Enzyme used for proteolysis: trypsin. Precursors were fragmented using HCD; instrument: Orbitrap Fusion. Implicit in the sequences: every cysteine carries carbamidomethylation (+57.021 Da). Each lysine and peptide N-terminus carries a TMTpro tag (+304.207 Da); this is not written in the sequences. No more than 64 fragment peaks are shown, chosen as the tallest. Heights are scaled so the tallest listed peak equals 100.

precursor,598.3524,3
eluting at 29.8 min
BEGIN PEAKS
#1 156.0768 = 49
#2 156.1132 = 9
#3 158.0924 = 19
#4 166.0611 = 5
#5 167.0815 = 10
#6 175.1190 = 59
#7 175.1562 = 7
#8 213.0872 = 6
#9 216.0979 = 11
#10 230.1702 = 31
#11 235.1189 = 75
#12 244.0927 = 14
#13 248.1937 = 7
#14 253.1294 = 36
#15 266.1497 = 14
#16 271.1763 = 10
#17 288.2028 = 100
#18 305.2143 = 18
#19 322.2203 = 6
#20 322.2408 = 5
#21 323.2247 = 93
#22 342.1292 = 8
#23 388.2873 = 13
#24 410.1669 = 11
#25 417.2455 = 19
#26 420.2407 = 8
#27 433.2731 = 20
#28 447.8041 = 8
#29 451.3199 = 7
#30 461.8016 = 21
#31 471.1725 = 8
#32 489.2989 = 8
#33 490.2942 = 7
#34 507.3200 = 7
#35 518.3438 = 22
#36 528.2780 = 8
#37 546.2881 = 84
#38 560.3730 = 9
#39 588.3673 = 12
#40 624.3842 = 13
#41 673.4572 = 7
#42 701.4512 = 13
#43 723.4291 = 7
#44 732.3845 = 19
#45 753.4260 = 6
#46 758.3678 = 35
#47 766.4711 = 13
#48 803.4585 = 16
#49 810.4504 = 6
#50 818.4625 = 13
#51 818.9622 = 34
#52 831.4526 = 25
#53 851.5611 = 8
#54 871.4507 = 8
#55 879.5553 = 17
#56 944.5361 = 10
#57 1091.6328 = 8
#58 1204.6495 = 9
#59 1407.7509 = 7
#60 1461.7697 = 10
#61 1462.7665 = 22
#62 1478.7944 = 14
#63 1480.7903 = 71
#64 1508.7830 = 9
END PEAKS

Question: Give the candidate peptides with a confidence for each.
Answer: QGKIPDEELR
Posterior probability: 99%
Other candidates: nothing close

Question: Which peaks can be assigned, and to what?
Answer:
| m/z | ion |
|---|---|
| 175.1190 | y1 |
| 288.2028 | y2 |
| 417.2455 | y3 |
| 546.2881 | y4 |
| 758.3678 | y6 |
| 871.4507 | y7 |
| 433.2731 | b1 |
| 490.2942 | b2 |
| 461.8016 | b3^2 |
| 518.3438 | b4^2 |
| 624.3842 | b6^2 |
| 753.4260 | b8^2 |
| 158.0924 | y1-NH3 |
| 271.1763 | y2-NH3 |
| 528.2780 | y4-H2O |
| 342.1292 | int PDE |
| 471.1725 | int PDEE |
| 305.2143 | whole tag |

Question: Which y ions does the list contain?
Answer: y1, y2, y3, y4, y6 and y7.

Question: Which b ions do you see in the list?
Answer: b1, b2, b3, b4, b6 and b8.